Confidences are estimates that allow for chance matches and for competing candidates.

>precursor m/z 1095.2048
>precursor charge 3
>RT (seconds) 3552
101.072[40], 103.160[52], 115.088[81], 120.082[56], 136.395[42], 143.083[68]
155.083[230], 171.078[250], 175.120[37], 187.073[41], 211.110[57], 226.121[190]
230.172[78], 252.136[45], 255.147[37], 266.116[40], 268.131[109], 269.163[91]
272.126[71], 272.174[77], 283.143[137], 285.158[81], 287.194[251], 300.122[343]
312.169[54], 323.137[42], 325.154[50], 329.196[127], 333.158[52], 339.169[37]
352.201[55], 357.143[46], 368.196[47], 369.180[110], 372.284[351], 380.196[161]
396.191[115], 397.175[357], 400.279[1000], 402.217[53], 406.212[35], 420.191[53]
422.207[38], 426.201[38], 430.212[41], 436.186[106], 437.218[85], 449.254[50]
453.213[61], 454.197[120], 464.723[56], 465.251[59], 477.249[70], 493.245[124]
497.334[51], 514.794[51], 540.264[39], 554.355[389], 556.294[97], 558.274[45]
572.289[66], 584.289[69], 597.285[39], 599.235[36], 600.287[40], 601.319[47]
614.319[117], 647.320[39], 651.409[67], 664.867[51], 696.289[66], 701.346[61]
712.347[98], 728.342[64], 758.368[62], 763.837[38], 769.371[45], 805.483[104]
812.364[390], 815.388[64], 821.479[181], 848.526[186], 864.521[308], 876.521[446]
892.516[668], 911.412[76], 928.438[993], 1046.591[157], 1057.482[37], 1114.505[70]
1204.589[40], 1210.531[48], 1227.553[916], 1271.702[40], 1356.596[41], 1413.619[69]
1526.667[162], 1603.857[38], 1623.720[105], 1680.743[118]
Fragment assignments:
400.279  b2
928.438  y10
1227.553  y13
892.516  b8
812.364  y17++
554.355  b4
397.175  int. PP[Oxidation]GE
372.284  a2
300.122  int. P[Oxidation]GE
864.521  a8
287.194  b1
171.078  int. P[Oxidation]G
155.083  int. PG
226.121  int. PQ
821.479  b7
1526.667  y16
380.196  int. PGPQ
1046.591  b10
283.143  int. GPQ
329.196  y3
493.245  int. PGPP[Oxidation]GA
1680.743  y18
614.319  y6
396.191  int. QGPP[Oxidation]
268.131  int. GPP[Oxidation]
1623.720  y17
437.218  int. PGPQG
230.172  intact tag
272.174  y2
911.412  y10-NH3
1114.505  y12
1413.619  y15
584.289  int. PGPQGF
143.083  int. P[Oxidation]G-CO
651.409  b5
815.388  y9
758.368  y8
701.346  y7
211.110  int. PP[Oxidation]
120.082  Imm-F
464.723  y10++
312.169  y3-NH3
333.158  int. QGF
497.334  b3
325.154  int. GPP[Oxidation]G
1210.531  y13-NH3
357.143  int. GEP[Oxidation]G
558.274  int. PQGFQ
252.136  int. PGP
187.073  int. GE
430.212  int. PQGF
1356.596  y14
1271.702  b12
101.072  Imm-Q
540.264  y5-NH3
597.285  y6-NH3
1603.857  b15
763.837  y16++
422.207  int. PGPP[Oxidation]G
1057.482  y11
175.120  y1
255.147  y2-NH3
339.169  int. PP[Oxidation]GA
599.235  int. P[Oxidation]GEP[Oxidation]GE
Suggested sequence: [TMT6plex]-GLPGPP[Oxidation]GAPGPQGFQGPP[Oxidation]GEP[Oxidation]GEP[Oxidation]GGSGPMGPR
Estimated confidence: 0.55
Alternative assignments: [TMT6plex]-GLPGPPGAP[Oxidation]GPQGFQGPP[Oxidation]GEP[Oxidation]GEP[Oxidation]GGSGPMGPR (0.20)
Precursor neutral mass: 3282.593 Da

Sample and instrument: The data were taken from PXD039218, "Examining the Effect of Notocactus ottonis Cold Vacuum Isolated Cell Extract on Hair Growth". The sample: organism: Mus musculus; material: skin; treatment: vehicle (propylene glycol, ethanol, water); time: 1 week; fraction: 4. Protease used: trypsin. How were the spectra acquired? On Q Exactive, using HCD.